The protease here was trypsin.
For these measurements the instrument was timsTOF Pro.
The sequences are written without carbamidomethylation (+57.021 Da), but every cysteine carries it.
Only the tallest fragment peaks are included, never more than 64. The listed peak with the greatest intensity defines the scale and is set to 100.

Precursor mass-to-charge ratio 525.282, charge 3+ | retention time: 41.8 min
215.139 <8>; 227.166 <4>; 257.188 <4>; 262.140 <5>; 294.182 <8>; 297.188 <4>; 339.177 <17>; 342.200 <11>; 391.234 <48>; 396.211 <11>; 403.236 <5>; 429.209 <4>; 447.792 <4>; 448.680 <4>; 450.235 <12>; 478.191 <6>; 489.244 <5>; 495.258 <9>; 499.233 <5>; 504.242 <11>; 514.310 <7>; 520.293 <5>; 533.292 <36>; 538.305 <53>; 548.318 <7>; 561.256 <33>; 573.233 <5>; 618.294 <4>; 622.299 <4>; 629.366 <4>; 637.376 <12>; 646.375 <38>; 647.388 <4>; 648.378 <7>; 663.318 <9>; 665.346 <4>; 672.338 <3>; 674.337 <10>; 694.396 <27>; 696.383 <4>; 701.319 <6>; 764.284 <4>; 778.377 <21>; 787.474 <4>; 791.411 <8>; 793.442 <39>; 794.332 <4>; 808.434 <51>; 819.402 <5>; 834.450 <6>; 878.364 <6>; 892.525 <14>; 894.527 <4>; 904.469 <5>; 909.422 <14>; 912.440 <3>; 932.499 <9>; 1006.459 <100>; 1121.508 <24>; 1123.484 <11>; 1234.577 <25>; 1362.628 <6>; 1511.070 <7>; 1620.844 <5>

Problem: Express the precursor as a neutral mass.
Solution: Multiplying (m/z − 1.00728) by 3 gives a neutral mass of 1572.824 Da.

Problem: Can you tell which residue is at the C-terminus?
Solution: Residue: lysine (K).

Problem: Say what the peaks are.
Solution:
  548.318 y4
  778.377 y6 +DD
  909.422 y7 +M
  1006.459 y8 +P
  1121.508 y9 +D
  561.256 y9^2
  1234.577 y10 +I
  674.337 y11^2 +L
  342.200 internal LID

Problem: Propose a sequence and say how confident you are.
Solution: ILLIDPMDDKLCK
ID confidence: 0.99
Competing matches: nothing close
Likely co-fragmented peptide: GVVFISIADK, charge 2, m/z 524.80; its peaks: y2 262.140, b4 403.236, y5 533.292, y6 646.375, b8 787.474, y7 793.442